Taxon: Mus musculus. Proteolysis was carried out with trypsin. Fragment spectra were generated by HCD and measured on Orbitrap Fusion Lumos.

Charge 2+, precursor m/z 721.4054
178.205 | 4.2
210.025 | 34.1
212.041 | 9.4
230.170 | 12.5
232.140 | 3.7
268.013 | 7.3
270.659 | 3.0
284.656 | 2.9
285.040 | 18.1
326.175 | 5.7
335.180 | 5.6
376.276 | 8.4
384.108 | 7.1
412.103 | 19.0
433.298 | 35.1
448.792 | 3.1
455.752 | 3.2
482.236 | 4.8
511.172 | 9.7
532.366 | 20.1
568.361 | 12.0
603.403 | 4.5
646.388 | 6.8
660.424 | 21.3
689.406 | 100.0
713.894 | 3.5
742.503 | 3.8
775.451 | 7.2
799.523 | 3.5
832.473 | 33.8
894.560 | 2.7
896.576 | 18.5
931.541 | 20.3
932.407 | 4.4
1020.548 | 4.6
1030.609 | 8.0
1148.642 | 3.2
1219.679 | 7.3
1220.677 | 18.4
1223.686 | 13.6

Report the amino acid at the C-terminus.
Lysine, symbol K.

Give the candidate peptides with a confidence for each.
[+42.0106]-AEM[+15.9949]RPGPLVGK[+229.1629]
Estimated probability: 0.99

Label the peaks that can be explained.
230.170 is cleaved tag; 376.276 is y1; 433.298 is y2; 448.792 is y7^2; 482.236 is b4-CH4SO; 532.366 is y3; 689.406 is precursor-CH4SO^2; 742.503 is y5; 799.523 is y6; 896.576 is y7

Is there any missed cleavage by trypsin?
It has none.

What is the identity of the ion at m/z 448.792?
m/z 448.792: y7^2, the last 7 residues (PGPLVGK), charge 2+.

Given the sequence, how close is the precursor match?
Expected m/z 721.4054; deviation 0.0 ppm.

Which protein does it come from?
Alpha-tocopherol transfer protein (Ttpa, Q8BWP5), residues 2 to 12.